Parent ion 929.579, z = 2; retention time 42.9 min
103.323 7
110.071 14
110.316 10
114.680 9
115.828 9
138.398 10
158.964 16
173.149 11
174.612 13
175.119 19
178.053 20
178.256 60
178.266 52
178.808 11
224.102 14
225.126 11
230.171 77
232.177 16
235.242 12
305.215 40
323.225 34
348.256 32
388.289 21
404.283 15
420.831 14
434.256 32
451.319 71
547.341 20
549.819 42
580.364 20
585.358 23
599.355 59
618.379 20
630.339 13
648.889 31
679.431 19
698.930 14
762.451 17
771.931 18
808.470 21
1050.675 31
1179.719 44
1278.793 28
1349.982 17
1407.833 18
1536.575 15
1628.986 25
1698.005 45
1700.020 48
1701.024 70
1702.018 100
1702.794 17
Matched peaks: 451.319: y1, 580.364: y2, 679.431: y3, 808.470: y4, 434.256: b1, 547.341: b2, 618.379: b3, 1050.675: b4, 1179.719: b5, 1278.793: b6, 1407.833: b7, 305.215: intact tag
Sequence: (tmtpro)-ELAK(tmtpro)EVEK(tmtpro) (prob. 0.99)
Elemental formula: C65[13C]21H147N13[15N]6O24 | Monoisotopic mass: 1857.1393 Da | Intensity explained: 26% | Bond coverage: 7 of 7 | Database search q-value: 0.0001 | Protein's organism: Mus musculus | Neutral mass: 1857.143 Da

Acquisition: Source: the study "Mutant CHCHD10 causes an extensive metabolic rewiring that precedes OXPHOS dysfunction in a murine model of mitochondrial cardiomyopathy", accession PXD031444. The sample was taken from Mus musculus. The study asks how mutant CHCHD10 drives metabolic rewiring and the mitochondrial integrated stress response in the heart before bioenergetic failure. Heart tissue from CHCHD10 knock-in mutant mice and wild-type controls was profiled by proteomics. The sample: material: heart. The peptides come from proteins digested with trypsin. Acquired on Orbitrap Fusion Lumos with HCD.